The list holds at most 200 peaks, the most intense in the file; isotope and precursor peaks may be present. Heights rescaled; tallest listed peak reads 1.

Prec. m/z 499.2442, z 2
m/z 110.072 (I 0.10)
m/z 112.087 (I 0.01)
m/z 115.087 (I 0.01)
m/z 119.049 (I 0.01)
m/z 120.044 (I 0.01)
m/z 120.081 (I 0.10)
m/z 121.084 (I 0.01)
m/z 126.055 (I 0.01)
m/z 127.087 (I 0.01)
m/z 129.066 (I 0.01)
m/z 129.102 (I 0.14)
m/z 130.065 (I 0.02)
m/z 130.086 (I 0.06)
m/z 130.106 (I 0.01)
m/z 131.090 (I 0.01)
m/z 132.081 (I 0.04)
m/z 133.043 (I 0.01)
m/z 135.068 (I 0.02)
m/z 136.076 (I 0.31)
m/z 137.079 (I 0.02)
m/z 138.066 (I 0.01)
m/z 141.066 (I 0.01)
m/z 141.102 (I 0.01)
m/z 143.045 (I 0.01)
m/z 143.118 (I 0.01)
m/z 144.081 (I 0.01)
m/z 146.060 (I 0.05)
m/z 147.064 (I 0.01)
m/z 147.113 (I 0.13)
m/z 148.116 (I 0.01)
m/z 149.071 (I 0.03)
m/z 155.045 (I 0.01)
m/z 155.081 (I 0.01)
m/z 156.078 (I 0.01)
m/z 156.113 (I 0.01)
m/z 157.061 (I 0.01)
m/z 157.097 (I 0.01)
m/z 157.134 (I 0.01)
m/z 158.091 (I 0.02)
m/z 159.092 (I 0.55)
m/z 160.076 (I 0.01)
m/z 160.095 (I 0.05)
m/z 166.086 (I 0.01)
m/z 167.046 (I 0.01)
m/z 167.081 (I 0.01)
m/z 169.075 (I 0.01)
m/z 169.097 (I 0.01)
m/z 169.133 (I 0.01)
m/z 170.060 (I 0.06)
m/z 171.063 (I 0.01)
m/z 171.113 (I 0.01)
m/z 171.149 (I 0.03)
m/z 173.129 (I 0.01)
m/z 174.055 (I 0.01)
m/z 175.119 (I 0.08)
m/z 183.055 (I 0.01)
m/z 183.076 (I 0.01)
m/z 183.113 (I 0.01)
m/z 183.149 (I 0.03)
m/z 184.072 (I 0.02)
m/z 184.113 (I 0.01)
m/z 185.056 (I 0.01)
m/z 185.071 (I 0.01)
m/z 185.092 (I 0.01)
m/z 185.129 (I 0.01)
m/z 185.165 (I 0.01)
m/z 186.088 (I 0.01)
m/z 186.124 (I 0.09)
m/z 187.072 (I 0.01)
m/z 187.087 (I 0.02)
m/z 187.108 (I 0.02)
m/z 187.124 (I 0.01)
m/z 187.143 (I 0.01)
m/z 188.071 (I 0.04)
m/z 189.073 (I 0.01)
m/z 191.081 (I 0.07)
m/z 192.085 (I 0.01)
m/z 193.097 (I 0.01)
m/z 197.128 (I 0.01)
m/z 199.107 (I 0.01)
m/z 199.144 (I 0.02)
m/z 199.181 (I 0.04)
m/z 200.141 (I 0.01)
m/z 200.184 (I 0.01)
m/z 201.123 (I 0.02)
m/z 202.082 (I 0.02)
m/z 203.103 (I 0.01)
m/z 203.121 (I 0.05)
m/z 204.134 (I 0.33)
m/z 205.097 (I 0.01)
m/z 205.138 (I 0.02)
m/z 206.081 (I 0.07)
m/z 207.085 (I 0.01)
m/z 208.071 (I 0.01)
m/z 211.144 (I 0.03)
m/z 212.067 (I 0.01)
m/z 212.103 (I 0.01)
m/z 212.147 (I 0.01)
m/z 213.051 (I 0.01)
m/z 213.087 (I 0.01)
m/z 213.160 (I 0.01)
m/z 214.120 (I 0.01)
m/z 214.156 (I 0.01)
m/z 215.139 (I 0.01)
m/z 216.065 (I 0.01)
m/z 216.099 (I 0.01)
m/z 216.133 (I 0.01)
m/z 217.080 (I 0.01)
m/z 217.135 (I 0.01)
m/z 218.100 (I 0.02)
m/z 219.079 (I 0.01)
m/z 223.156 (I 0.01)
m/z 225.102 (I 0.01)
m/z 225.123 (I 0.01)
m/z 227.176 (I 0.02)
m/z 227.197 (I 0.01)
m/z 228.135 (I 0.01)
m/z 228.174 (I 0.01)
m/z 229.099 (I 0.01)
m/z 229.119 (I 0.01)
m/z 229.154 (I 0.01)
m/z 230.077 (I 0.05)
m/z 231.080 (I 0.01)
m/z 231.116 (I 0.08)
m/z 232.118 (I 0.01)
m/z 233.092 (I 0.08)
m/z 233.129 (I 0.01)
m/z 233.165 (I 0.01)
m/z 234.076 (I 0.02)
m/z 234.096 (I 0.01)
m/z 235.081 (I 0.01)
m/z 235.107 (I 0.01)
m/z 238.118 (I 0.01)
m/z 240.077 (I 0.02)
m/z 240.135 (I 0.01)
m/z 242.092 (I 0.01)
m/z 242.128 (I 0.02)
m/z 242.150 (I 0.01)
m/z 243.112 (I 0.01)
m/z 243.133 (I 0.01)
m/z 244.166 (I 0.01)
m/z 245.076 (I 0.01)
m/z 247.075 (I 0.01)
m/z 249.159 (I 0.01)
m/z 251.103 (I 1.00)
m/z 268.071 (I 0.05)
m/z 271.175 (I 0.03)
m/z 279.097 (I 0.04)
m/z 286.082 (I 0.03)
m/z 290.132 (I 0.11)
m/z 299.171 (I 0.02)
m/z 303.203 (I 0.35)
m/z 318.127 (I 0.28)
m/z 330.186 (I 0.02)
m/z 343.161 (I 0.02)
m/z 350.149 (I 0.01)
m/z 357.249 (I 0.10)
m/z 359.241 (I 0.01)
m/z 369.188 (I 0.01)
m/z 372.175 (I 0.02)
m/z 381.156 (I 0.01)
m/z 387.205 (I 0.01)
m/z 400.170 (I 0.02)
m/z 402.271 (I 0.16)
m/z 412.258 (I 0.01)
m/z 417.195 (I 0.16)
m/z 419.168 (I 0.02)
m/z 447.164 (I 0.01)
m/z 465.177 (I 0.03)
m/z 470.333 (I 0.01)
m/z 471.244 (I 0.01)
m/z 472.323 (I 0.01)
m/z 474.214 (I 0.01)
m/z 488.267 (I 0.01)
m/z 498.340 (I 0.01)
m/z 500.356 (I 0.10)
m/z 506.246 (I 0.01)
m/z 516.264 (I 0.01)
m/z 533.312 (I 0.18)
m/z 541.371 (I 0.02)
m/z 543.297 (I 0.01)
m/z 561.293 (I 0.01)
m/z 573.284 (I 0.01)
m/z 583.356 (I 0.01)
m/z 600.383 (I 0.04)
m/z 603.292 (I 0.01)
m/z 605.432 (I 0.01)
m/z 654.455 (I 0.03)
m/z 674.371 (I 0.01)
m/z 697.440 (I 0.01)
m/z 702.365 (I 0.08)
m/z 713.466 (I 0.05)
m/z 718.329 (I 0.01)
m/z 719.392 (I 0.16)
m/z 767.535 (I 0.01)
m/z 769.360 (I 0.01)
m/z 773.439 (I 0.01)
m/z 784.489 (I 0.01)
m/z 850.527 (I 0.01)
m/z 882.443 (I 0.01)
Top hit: DYWMVVGK
Confidence: 99%
Other possibilities: nothing close
Modified residues: none; Error: -0.0 ppm; Explained intensity: 66%; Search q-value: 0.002
Assigned peaks: a2 (251.103); Imm-W (159.092); y3 (303.203); y2 (204.134); Imm-Y (136.076); internal-WM (318.127); y5 (533.312); y4 (402.271); y6 (719.392); internal-WMV (417.195); y1-H2O (129.102); y1 (147.113); internal-WM-CO (290.132); y2-H2O (186.124); y6-NH3 (702.365); internal-MV (231.116); y1-NH3 (130.086); Imm-W isotope (160.095); internal-MV-CO (203.121); b2 (279.097); b3 (465.177); internal-VV-CO (171.149); internal-MVV (330.186); y2 isotope (205.138); Imm-Y isotope (137.079); y2-NH3 (187.108); internal-VV (199.144); internal-WMVV (516.264); internal-YW (350.149); internal-MVVG (387.205); y1 isotope (148.116); internal-MV isotope (232.118); y1-H2O isotope (130.106); b3-H2O (447.164); internal-VG (157.097); y1-NH3 isotope (131.090)

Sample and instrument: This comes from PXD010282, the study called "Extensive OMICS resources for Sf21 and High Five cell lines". The study's record names Spodoptera frugiperda and Trichoplusia ni. Sample details: strain: Sf21; material: cells; extract: tryptic peptides, high pH reversed-phase prefractionated; method: MaxQuant Andromeda peak list, HCD FTMS. Enzymatic digestion was performed using trypsin. Charge deconvolution was applied to those fragments whose charge was readable.